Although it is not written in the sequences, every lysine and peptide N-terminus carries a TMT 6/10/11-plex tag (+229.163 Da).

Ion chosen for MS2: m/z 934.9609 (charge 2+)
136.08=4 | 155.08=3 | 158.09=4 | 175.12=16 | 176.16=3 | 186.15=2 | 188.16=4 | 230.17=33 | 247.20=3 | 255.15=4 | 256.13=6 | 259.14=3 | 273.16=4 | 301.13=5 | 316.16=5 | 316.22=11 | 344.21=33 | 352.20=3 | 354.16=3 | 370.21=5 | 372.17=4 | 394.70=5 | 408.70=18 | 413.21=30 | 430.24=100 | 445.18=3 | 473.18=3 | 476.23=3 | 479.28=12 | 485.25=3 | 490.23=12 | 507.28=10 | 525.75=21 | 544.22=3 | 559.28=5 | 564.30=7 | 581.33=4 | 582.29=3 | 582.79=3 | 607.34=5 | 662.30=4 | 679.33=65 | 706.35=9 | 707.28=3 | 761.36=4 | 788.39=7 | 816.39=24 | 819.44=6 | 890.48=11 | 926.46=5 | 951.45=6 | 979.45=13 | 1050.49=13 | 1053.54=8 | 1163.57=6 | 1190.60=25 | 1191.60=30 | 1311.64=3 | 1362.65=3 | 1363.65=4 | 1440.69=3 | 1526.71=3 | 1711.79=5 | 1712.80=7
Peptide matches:
#1 NYGDHYAIFEPGTR [very high, 99%]
Elemental formula: C82[13C]4H122N21[15N]O25 | Bond coverage: 11 of 13 | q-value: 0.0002 | From protein: Isocitrate dehydrogenase (NAD(+)) 3 non-catalytic subunit gamma, isoform A (Idh3g, Q8MT18) | Protein positions: 301-314 | Protein's organism: Drosophila melanogaster | Precursor neutral mass: 1867.907 Da | Stretches of unproven order: P11-T13
Labelled peaks: 136.08 -> immonium Y, 155.08 -> int. PG, 158.09 -> y1-NH3, 175.12 -> y1, 230.17 -> intact tag, 256.13 -> int. PGT, 259.14 -> y2-NH3, 301.13 -> int. HY, 316.16 -> y3-NH3, 316.22 -> a1, 344.21 -> b1, 372.17 -> int. HYA, 413.21 -> y4-NH3, 430.24 -> y4, 473.18 -> int. YGDH, 479.28 -> a2, 485.25 -> int. HYAI, 507.28 -> b2, 525.75 -> b7^2+, 559.28 -> y5, 564.30 -> b3, 582.29 -> b8^2+, 582.79 -> b8^2+ M+1, 662.30 -> b4-NH3, 679.33 -> b4, 706.35 -> y6, 788.39 -> a5, 816.39 -> b5, 819.44 -> y7, 890.48 -> y8, 926.46 -> prec-NH3^2+, 951.45 -> a6, 979.45 -> b6, 1050.49 -> b7, 1053.54 -> y9, 1163.57 -> b8, 1190.60 -> y10, 1191.60 -> y10 M+1, 1362.65 -> y12, 1363.65 -> y12 M+1

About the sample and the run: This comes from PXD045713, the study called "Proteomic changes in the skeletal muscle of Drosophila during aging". The sample derives from Drosophila melanogaster. Experimental condition: run type: fraction series; strain: w1118; material: thorax (skeletal muscle), male; mixed conditions: age 1 week and 8 weeks; fraction: 15. Digested with trypsin. Recorded with HCD fragmentation (instrument: Orbitrap Fusion).